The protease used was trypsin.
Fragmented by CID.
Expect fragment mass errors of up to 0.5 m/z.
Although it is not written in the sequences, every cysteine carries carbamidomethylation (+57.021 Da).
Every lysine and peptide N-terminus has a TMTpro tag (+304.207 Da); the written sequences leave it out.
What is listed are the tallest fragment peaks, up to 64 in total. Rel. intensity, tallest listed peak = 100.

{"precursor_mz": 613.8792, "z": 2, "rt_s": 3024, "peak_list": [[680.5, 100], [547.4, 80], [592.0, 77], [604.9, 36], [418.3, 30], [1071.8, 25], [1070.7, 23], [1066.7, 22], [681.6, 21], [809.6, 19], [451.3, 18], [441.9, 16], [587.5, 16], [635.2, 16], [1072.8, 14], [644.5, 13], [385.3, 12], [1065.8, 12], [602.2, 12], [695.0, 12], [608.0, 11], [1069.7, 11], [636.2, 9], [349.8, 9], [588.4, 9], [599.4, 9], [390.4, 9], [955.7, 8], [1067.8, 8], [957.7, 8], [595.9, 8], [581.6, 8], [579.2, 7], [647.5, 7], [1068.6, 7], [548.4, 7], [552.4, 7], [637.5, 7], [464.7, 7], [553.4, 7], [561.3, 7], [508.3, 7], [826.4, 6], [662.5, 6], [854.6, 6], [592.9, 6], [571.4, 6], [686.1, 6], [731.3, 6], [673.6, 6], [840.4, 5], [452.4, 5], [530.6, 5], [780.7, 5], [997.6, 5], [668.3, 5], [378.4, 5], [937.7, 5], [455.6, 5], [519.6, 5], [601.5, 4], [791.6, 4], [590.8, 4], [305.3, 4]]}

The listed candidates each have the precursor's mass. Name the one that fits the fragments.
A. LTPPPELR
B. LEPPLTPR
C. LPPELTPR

B

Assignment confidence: good, 95%
Labelled peaks: 390.4: a1; 418.3: b1; 519.6: a2; 547.4: b2; 548.4: b2 13C; 604.9: precursor-H2O²⁺; 644.5: b3; 662.5: y6-H2O; 680.5: y6; 681.6: y6 13C; 809.6: y7; 854.6: b5; 937.7: b6-H2O; 955.7: b6